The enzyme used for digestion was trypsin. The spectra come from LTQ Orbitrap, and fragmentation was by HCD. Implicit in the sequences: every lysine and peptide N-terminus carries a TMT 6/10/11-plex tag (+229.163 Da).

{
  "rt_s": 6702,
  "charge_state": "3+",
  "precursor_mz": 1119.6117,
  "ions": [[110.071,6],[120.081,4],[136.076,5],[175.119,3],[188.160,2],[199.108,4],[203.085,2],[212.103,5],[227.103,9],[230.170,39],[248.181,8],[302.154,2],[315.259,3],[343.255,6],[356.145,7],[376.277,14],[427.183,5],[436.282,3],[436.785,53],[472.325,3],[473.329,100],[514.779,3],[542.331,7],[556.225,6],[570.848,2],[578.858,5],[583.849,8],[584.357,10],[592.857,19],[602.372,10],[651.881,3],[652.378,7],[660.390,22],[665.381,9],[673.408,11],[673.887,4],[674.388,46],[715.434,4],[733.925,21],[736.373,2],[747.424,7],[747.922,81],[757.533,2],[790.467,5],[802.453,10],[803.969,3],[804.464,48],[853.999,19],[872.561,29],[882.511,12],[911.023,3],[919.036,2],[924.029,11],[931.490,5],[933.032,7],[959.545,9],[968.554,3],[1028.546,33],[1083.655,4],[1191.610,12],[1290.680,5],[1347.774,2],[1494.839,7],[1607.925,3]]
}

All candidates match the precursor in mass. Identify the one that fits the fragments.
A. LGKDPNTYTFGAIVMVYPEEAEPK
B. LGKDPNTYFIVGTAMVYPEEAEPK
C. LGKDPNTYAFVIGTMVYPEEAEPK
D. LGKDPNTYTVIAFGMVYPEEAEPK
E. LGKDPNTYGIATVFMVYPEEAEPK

Option B. b and y ions that find a matching peak: 20 for A, 27 for B, 20 for C, 20 for D and 20 for E.

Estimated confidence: 0.99
Matched peaks: 120.081 immonium F, 136.076 immonium Y, 199.108 PE-CO internal, 203.085 AM internal, 212.103 PN internal, 227.103 PE internal, 230.170 cleaved tag, 302.154 AMV internal, 315.259 a1+, 343.255 b1+, 356.145 PEE internal, 376.277 y1+, 427.183 PEEA internal, 436.785 b4++, 473.329 y2+, 514.779 y7++, 542.331 b6++, 556.225 PEEAE internal, 583.849 b7-H2O++, 584.357 y3-H2O+, 592.857 b7++, 602.372 y3+, 665.381 b8-H2O++, 673.408 y4+, 674.388 b8++, 747.922 b9++, 757.533 b3+, 802.453 y5+, 804.464 b10++, 853.999 b11++, 872.561 b4+, 882.511 b12++, 924.029 b13-H2O++, 931.490 y6+, 933.032 b13++, 959.545 b14-H2O++, 968.554 b14++, 1028.546 y7+, 1083.655 b6+, 1191.610 y8+, 1290.680 y9+, 1347.774 b8+, 1494.839 b9+, 1607.925 b10+